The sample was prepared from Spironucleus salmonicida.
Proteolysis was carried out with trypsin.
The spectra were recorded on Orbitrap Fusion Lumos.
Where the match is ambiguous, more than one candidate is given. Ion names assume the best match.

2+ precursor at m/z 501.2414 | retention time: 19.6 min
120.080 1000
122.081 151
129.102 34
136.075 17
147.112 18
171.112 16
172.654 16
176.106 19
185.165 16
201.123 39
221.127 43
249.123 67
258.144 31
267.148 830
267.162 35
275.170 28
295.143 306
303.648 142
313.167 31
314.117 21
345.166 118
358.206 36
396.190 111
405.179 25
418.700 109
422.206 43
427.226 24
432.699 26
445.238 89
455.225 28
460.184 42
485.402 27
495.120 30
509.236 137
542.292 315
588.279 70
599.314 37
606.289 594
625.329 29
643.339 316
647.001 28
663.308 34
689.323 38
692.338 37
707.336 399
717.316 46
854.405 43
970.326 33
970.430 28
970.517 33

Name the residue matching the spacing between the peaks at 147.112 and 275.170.
Taking the difference yields 128.058, in agreement with glutamine (Q), residue mass 128.059.

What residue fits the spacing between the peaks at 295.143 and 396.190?
Delta = 101.047; match: threonine (T) (residue mass 101.048).

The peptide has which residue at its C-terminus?
It is lysine (K).

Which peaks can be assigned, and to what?
y1 +K at 147.11, y2 +Q at 275.17, y3 +M(ox) at 422.21, y4 +S at 509.24, y5 +P at 606.29, y5++ at 303.65, y6 +T at 707.34, y7 +F at 854.41, b2 +FF at 295.14, b3 +T at 396.19, y1-H2O at 129.10, y2-NH3 at 258.14, y3-CH4SO at 358.21, y3-NH3 at 405.18, y4-CH4SO at 445.24, y5-CH4SO at 542.29, y5-H2O at 588.28, y6-CH4SO at 643.34, y6-H2O at 689.32, y6-H2O++ at 345.17, y7-H2O++ at 418.70, b6-CH4SO at 663.31, a2 at 267.15, internal FT-CO at 221.13, internal FT at 249.12, internal PSM(ox)Q at 460.18, Imm-F at 120.08

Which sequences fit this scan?
FFTPSM(ox)QK
Est. probability: 0.99

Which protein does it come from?
PPPDE peptidase domain-containing protein (SS50377_14950, V6LK54), residues 314 to 321.

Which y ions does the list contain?
y1, y2, y3, y4, y5, y6 and y7.

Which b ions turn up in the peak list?
b2 and b3.